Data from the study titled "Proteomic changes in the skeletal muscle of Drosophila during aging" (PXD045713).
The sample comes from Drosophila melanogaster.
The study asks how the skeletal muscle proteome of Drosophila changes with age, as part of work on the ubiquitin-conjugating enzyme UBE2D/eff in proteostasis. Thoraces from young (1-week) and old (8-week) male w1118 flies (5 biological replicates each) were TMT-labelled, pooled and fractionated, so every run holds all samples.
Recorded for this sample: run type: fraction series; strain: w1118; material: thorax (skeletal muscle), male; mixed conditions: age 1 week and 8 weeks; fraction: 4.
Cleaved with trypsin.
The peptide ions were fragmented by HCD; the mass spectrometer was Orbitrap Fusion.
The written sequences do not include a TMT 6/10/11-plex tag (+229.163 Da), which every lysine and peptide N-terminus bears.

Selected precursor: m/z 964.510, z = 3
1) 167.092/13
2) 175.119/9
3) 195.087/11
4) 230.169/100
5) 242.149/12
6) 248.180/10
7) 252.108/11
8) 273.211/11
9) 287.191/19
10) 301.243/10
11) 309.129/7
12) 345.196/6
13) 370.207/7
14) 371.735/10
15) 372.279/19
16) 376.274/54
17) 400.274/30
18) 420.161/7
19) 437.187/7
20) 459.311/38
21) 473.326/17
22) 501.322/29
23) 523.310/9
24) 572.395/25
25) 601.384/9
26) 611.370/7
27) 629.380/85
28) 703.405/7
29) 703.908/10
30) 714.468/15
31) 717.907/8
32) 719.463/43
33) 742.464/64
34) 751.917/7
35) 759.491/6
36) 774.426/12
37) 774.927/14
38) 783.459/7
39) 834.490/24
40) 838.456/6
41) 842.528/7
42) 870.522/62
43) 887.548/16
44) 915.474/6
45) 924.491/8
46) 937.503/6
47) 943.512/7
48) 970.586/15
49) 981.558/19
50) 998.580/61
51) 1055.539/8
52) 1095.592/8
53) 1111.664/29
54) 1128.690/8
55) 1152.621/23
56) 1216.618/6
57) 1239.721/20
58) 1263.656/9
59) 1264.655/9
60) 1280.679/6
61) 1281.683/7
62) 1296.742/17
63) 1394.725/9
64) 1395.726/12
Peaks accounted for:
y1: 376.27
y2: 523.31
y4: 783.46
y8: 1216.62
b1: 287.19
b2: 400.27
b3: 501.32
b4: 629.38
b5: 742.46
b6: 870.52
b7: 998.58
b8: 1111.66
b9: 1239.72
b10: 1296.74
b12^2+: 774.43
b13^2+: 838.46
y2-CH4SO: 459.31
y3-CH4SO: 572.40
y4-CH4SO: 719.46
y5-CH4SO: 834.49
y8-CH4SO: 1152.62
y9-CH4SO: 1280.68
y10-CH4SO: 1394.73
b4-H2O: 611.37
b7-NH3: 981.56
b15-NH3^2+: 915.47
a2: 372.28
a3: 473.33
a4: 601.38
a5: 714.47
a6: 842.53
a7: 970.59
internal GH-CO: 167.09
internal GH: 195.09
internal QL: 242.15
internal HN: 252.11
internal GHN: 309.13
internal QLQ: 370.21
internal QGHN: 437.19
tag ion: 230.17
b12^2+ isotope: 774.93
y9-CH4SO isotope: 1281.68
y10-CH4SO isotope: 1395.73
Proposed sequence: GITQLQQLQGHNQGNFDFLM(+15.99)K
Confidence: very strong, 99%
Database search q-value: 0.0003; Protein's organism: Drosophila melanogaster; Precursor neutral mass: 2890.508 Da